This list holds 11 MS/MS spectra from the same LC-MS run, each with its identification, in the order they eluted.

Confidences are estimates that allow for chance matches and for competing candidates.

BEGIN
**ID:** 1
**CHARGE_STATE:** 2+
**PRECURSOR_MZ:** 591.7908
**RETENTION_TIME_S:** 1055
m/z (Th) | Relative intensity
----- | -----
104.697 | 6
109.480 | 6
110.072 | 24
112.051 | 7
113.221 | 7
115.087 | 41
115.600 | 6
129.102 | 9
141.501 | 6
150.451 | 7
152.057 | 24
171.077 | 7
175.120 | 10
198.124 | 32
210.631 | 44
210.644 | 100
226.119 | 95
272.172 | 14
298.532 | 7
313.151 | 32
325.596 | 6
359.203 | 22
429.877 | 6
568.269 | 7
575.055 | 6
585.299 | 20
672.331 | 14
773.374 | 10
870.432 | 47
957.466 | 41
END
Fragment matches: 175.120 y1 +R | 272.172 y2 +P | 359.203 y3 +S | 585.299 y5 +PE | 672.331 y6 +S | 773.374 y7 +T | 870.432 y8 +P | 957.466 y9 +S | 226.119 b2 +PQ | 313.151 b3 +S | 568.269 y5-NH3 | 198.124 a2
Sequence: PQSPTSPESPR
How sure: confident

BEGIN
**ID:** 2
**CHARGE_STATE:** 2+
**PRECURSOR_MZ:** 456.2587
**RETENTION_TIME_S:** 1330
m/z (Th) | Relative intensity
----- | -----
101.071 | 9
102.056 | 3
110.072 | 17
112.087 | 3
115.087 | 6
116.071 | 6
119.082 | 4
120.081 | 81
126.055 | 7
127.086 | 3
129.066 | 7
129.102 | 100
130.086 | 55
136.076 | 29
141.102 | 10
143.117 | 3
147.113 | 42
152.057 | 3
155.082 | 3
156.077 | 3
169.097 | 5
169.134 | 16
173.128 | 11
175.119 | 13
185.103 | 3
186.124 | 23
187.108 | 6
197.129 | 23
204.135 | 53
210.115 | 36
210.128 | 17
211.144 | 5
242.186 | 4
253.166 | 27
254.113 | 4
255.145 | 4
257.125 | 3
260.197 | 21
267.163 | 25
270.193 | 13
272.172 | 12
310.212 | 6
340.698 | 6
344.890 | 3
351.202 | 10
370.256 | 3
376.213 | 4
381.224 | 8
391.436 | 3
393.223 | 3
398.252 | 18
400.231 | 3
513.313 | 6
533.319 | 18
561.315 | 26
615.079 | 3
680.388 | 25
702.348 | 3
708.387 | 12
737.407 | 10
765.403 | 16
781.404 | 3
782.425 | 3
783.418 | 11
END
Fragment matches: 147.113 y1 +K | 204.135 y2 +G | 351.202 y3 +F | 270.193 b2 +IR | 398.252 b3 +Q | 561.315 b4 +Y | 708.387 b5 +F | 765.403 b6 +G | 129.102 y1-H2O | 130.086 y1-NH3 | 186.124 y2-H2O | 187.108 y2-NH3 | 781.404 y6-NH3 | 253.166 b2-NH3 | 381.224 b3-NH3 | 370.256 a3 | 533.319 a4 | 680.388 a5 | 737.407 a6 | 101.071 imm(Q) | 112.087 imm(R-NH3) | 120.081 imm(F) | 136.076 imm(Y)
Sequence: IRQYFGK
How sure: confident

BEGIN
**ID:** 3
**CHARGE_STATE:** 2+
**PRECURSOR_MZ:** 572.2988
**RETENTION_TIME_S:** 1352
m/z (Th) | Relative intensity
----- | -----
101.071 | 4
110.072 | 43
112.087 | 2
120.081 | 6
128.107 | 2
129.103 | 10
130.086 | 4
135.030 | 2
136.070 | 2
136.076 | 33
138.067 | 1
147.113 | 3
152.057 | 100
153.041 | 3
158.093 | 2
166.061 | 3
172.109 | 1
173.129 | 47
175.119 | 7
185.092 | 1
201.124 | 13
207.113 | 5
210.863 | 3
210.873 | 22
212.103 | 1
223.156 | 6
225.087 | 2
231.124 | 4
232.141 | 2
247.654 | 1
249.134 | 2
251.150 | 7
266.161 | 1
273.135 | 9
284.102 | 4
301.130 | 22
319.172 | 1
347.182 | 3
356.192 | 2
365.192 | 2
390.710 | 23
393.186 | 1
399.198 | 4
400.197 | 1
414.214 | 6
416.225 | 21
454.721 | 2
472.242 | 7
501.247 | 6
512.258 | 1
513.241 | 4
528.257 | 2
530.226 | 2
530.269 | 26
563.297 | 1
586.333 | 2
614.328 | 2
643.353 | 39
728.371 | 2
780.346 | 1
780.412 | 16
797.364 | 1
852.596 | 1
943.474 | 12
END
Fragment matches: 175.119 y1 +R | 232.141 y2 +G | 319.172 y3 +S | 416.225 y4 +P | 530.269 y5 +N | 643.353 y6 +L | 780.412 y7 +H | 390.710 y7++ | 943.474 y8 +Y | 472.242 y8++ | 201.124 b2 +TV | 501.247 b4 +YH | 614.328 b5 +L | 728.371 b6 +N | 158.093 y1-NH3 | 399.198 y4-NH3 | 512.258 y5-H2O | 513.241 y5-NH3 | 173.129 a2 | 586.333 a5 | 563.297 prec-H2O++ | 185.092 internal-PS | 212.103 internal-NP | 223.156 internal-HL-CO | 251.150 internal-HL | 273.135 internal-YH-CO | 301.130 internal-YH | 365.192 internal-HLN | 400.197 internal-VYH | 414.214 internal-YHL | 528.257 internal-YHLN | 110.072 imm(H) | 112.087 imm(R-NH3) | 136.076 imm(Y)
Sequence: TVYHLNPSGR
How sure: confident

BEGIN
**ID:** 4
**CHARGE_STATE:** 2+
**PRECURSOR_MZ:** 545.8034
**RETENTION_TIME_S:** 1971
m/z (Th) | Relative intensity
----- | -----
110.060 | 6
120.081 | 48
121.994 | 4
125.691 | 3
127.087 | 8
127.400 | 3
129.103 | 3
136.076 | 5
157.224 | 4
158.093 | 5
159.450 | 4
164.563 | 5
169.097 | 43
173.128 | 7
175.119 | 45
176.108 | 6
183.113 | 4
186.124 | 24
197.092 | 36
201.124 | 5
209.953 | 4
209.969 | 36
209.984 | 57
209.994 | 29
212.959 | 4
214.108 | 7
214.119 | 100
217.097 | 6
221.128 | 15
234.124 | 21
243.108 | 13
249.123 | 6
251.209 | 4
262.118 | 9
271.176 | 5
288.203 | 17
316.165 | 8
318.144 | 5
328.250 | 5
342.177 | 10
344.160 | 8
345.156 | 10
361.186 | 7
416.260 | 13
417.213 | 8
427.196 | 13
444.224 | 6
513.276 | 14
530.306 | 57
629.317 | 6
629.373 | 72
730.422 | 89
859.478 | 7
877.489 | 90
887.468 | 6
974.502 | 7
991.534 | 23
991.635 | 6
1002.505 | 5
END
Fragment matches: 175.119 y1 +R | 288.203 y2 +I | 416.260 y3 +Q | 530.306 y4 +N | 629.373 y5 +V | 730.422 y6 +T | 877.489 y7 +F | 991.534 y8 +N | 214.119 b2 +VN | 361.186 b3 +F | 158.093 y1-NH3 | 271.176 y2-NH3 | 513.276 y4-NH3 | 859.478 y7-H2O | 974.502 y8-NH3 | 197.092 b2-NH3 | 344.160 b3-NH3 | 444.224 b4-H2O | 186.124 a2 | 173.128 internal-TV-CO | 183.113 internal-TV-H2O | 201.124 internal-TV | 221.128 internal-FT-CO | 234.124 internal-NF-CO | 243.108 internal-NQ | 249.123 internal-FT | 262.118 internal-NF | 342.177 internal-VNQ | 120.081 imm(F)
Sequence: VNFTVNQIR
How sure: confident

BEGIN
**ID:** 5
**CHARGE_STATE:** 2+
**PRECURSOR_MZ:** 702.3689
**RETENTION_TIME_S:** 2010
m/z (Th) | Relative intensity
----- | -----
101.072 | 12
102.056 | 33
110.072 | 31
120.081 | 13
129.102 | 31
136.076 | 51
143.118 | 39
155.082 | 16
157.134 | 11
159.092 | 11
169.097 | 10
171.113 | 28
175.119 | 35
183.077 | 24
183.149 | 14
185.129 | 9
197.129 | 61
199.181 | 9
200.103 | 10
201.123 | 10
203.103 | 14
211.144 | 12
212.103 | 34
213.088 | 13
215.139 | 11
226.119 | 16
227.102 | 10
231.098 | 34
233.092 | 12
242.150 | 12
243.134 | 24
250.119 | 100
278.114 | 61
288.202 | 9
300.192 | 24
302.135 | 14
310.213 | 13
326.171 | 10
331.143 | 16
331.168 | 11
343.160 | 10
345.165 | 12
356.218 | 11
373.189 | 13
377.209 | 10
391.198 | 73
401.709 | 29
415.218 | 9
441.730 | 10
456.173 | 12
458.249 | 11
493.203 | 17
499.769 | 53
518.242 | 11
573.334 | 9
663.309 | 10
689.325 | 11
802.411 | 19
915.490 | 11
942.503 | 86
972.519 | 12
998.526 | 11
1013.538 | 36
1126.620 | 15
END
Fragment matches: 175.119 y1 +R | 573.334 y5 | 942.503 y9 | 1013.538 y10 +A | 1126.620 y11 +L | 278.114 b2 +NY | 391.198 b3 +L | 373.189 b3-H2O | 250.119 a2 | 102.056 imm(E) | 136.076 imm(Y)
Sequence: NYLAPNSAGVLER
How sure: fairly confident

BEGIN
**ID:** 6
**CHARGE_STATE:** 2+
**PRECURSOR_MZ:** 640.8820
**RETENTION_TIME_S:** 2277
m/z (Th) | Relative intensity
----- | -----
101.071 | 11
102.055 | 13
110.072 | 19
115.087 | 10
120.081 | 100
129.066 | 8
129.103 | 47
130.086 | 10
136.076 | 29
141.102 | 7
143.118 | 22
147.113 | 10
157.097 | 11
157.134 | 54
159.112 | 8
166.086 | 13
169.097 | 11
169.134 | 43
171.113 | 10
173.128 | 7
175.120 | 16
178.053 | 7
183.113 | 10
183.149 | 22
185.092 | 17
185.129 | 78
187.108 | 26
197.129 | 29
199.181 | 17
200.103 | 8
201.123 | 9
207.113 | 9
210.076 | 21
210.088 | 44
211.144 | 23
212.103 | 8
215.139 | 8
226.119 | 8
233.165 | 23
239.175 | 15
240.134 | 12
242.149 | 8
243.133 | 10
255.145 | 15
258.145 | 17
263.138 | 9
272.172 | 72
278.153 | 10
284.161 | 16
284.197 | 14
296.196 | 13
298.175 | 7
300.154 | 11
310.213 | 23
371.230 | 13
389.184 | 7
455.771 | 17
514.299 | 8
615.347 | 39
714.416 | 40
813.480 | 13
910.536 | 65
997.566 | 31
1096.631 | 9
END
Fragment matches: 175.120 y1 +R | 272.172 y2 +P | 514.299 y4 +IE | 615.347 y5 +T | 714.416 y6 +V | 813.480 y7 +V | 910.536 y8 +P | 455.771 y8++ | 997.566 y9 +S | 1096.631 y10 +V | 185.129 b2 +LA | 284.197 b3 +V | 371.230 b4 +S | 255.145 y2-NH3 | 157.134 a2 | 240.134 internal-AVS-H2O | 258.145 internal-AVS | 284.161 internal-VSP | 296.196 internal-PVV | 102.055 imm(E)
Sequence: LAVSPVVTIEPR
How sure: confident

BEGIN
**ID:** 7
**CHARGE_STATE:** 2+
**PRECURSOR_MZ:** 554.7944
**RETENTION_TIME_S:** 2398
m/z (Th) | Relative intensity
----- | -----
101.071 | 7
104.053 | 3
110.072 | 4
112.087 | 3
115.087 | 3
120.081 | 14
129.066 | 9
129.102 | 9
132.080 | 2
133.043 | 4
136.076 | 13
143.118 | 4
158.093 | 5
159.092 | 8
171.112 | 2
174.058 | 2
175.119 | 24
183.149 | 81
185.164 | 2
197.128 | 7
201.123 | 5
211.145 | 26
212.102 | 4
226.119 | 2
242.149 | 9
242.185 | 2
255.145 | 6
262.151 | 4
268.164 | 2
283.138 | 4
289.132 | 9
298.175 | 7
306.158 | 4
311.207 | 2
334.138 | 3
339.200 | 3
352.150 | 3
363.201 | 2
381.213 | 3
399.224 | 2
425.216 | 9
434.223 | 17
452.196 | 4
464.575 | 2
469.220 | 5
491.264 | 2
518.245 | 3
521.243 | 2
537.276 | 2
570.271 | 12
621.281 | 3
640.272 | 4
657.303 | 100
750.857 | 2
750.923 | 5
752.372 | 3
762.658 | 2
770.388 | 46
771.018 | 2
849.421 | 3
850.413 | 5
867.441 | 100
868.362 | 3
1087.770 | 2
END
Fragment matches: 175.119 y1 +R | 306.158 y2 +M | 469.220 y3 +Y | 570.271 y4 +T | 657.303 y5 +S | 770.388 y6 +L | 867.441 y7 +P | 434.223 y7++ | 129.066 b2 +GA | 242.149 b3 +L | 339.200 b4 +P | 158.093 y1-NH3 | 289.132 y2-NH3 | 452.196 y3-NH3 | 640.272 y5-NH3 | 752.372 y6-H2O | 849.421 y7-H2O | 850.413 y7-NH3 | 425.216 y7-H2O++ | 101.071 a2 | 311.207 a4 | 183.149 internal-LP-CO | 201.123 internal-LS | 211.145 internal-LP | 298.175 internal-PLS | 334.138 internal-STY-H2O | 352.150 internal-STY | 399.224 internal-PLST | 104.053 imm(M) | 112.087 imm(R-NH3) | 136.076 imm(Y)
Sequence: GALPLSTYMR
How sure: confident

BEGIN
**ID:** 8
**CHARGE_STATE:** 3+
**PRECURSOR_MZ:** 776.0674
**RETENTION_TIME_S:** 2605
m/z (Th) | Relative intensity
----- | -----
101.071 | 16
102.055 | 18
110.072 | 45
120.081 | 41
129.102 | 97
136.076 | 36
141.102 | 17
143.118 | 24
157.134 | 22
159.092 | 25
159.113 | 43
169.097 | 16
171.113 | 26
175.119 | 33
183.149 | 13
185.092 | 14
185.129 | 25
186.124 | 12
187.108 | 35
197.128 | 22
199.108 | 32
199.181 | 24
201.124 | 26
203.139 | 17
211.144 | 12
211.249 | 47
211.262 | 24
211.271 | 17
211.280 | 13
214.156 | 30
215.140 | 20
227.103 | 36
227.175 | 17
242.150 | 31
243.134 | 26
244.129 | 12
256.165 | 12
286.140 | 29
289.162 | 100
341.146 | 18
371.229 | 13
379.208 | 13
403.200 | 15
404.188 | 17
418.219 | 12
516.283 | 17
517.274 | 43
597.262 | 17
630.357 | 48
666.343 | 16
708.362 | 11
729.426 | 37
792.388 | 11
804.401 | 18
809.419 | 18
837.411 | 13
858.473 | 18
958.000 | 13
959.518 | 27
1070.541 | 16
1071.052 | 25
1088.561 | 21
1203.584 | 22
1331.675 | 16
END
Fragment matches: 175.119 y1 +R | 289.162 y2 +N | 404.188 y3 +D | 517.274 y4 +L | 630.357 y5 +L | 729.426 y6 +V | 858.473 y7 +E | 959.518 y8 +T | 1088.561 y9 +E | 1203.584 y10 +D | 1331.675 y11 +K | 666.343 y11++ | 1070.541 y18++ | 187.108 b2 +VS | 169.097 b2-H2O | 159.113 a2 | 256.165 a3 | 341.146 internal-PEN | 597.262 internal-PENQQ | 101.071 imm(Q) | 102.055 imm(E) | 1071.052 y18++ 13C
Sequence: VSPENQQLVKDETEVLLDNR
How sure: confident

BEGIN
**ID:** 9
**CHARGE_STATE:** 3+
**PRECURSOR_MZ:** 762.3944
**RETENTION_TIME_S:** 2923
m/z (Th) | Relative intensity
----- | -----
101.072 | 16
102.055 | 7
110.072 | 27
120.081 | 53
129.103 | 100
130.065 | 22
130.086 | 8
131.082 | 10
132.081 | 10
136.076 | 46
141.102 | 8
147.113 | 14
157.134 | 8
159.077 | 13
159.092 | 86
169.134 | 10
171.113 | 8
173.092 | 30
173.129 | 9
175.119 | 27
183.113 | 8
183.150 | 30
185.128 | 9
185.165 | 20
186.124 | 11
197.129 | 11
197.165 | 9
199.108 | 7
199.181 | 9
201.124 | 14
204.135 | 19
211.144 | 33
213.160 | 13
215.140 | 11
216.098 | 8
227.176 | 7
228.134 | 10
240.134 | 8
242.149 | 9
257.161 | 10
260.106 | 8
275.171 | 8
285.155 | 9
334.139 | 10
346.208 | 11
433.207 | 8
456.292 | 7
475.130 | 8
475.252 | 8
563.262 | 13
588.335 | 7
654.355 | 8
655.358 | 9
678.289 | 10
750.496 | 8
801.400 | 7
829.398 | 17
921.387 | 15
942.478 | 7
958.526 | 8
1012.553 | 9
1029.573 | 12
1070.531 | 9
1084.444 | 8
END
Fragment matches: 147.113 y1 +K | 204.135 y2 +G | 275.171 y3 +A | 346.208 y4 +A | 475.252 y5 +E | 588.335 y6 +L | 958.526 y9 +NQK | 1029.573 y10 +A | 829.398 b7 | 942.478 b8 +I | 1070.531 b9 +Q | 129.103 y1-H2O | 130.086 y1-NH3 | 186.124 y2-H2O | 257.161 y3-H2O | 1012.553 y10-NH3 | 801.400 a7 | 475.130 internal-DDDE | 101.072 imm(Q) | 102.055 imm(E) | 159.092 imm(W)
Sequence: KIDDDEIIQWANQKLEAAGK
How sure: confident

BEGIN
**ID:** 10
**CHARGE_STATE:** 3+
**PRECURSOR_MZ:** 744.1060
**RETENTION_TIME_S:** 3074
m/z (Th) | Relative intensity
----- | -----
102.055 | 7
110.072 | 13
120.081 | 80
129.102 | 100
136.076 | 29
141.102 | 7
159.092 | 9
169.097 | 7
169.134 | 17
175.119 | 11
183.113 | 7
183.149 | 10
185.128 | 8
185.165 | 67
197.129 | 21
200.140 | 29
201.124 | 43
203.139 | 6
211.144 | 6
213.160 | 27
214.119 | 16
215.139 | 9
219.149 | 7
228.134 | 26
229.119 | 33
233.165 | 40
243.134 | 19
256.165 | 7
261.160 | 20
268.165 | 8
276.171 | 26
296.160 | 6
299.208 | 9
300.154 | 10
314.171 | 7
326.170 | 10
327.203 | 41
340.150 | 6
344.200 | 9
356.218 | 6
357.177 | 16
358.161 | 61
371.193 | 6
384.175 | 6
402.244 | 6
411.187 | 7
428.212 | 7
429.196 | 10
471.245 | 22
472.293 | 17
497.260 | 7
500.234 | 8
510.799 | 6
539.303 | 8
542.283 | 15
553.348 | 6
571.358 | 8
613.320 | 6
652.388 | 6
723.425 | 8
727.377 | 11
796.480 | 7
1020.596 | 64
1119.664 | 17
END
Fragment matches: 175.119 y1 +R | 402.244 y3 +LN | 539.303 y4 +H | 652.388 y5 +I | 723.425 y6 +A | 1020.596 y9 +PSL | 510.799 y9++ | 1119.664 y10 +V | 213.160 b2 +LV | 327.203 b3 +N | 185.165 a2 | 299.208 a3 | 268.165 internal-APV | 296.160 internal-LEA-H2O | 314.171 internal-LEA | 357.177 internal-NLE | 428.212 internal-NLEA | 472.293 internal-PVFK | 571.358 internal-PVFKV | 102.055 imm(E) | 110.072 imm(H) | 120.081 imm(F)
Sequence: LVNLEAPVFKVPSLAIHLNR
How sure: fairly confident

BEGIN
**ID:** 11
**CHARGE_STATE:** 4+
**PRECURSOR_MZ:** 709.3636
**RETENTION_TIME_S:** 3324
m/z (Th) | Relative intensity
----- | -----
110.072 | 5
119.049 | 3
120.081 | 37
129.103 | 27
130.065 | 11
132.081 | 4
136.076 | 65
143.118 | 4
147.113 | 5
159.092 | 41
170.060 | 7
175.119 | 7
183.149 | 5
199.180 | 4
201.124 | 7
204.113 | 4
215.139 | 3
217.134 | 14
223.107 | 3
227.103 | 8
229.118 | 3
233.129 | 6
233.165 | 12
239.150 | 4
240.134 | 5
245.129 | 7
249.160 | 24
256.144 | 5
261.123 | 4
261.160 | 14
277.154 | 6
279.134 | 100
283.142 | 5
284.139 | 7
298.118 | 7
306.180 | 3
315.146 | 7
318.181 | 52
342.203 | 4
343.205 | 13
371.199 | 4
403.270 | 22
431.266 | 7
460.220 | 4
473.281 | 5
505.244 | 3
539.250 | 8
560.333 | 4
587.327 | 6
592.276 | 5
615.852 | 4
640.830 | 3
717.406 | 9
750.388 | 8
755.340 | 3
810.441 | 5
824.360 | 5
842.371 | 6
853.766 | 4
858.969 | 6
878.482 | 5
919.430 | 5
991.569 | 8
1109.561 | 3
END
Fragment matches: 175.119 y1 +R | 473.281 y4 +LNA | 587.327 y5 +N | 750.388 y6 +Y | 878.482 y7 +K | 991.569 y8 +L | 560.333 y9++ +K | 717.406 y11++ +WQ | 810.441 y12++ +W | 858.969 y13++ +P | 277.154 b2 +YL | 615.852 y10-NH3++ | 249.160 a2 | 505.244 internal-PPFY | 592.276 internal-PPFYS | 755.340 internal-PPFYSY | 120.081 imm(F) | 136.076 imm(Y) | 159.092 imm(W)
Sequence: YLPPFYSYSPWWQKLKYNLNAR
How sure: confident

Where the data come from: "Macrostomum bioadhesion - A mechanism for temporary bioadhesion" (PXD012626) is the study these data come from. Material from Macrostomum lignano was analysed. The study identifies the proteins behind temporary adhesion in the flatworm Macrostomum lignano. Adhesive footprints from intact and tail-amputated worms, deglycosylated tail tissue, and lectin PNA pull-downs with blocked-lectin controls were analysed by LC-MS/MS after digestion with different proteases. Experimental condition: strain: DV1. The protease used was trypsin. Acquisition: HCD on Q Exactive.